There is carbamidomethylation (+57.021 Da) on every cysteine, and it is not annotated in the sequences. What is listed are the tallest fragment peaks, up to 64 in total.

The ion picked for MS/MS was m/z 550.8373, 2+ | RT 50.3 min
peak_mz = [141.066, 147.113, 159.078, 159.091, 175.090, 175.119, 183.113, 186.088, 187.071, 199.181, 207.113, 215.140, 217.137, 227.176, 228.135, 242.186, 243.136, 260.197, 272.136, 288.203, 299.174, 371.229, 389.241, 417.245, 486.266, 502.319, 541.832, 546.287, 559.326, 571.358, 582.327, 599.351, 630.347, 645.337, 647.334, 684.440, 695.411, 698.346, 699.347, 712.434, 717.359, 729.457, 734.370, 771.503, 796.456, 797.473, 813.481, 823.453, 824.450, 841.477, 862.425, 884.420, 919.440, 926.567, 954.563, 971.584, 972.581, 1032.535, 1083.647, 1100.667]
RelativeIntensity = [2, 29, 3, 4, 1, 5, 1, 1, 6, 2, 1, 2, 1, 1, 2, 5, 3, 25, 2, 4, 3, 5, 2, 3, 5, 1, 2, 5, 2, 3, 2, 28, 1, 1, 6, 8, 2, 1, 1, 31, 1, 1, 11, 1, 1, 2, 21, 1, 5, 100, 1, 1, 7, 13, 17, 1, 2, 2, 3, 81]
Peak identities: 841.477 = b7, 1100.667 = prec, 712.434 = b6, 147.113 = y1, 599.351 = b5, 260.197 = y2, 813.481 = a7, 954.563 = b8, 926.567 = a8, 684.440 = a6, 486.266 = b4, 371.229 = y3-H2O, 242.186 = y2-H2O, 824.450 = b7-NH3, 571.358 = a5, 243.136 = int LE, 389.241 = y3, 582.327 = b5-NH3, 199.181 = int LL-CO, 695.411 = b6-NH3, 272.136 = int DR, 541.832 = prec-H2O++, 215.140 = b2, 227.176 = int LL, 502.319 = y4, 771.503 = y6
Best candidate: TLDRLLELK (high)
Mods: none
Molecular formula: C49H89N13O15
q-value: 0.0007
Taxon: Homo sapiens
Measured neutral mass: 1099.660 Da
Peptide ends: one end was not made by the enzyme
Stretches of unproven order: T1-L2

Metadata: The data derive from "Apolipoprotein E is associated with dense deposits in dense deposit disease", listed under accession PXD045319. organism=Homo sapiens. Sample details: material: laser-microdissected glomeruli (FFPE kidney biopsy); clinical group: dense deposit disease. Protein cleavage by trypsin.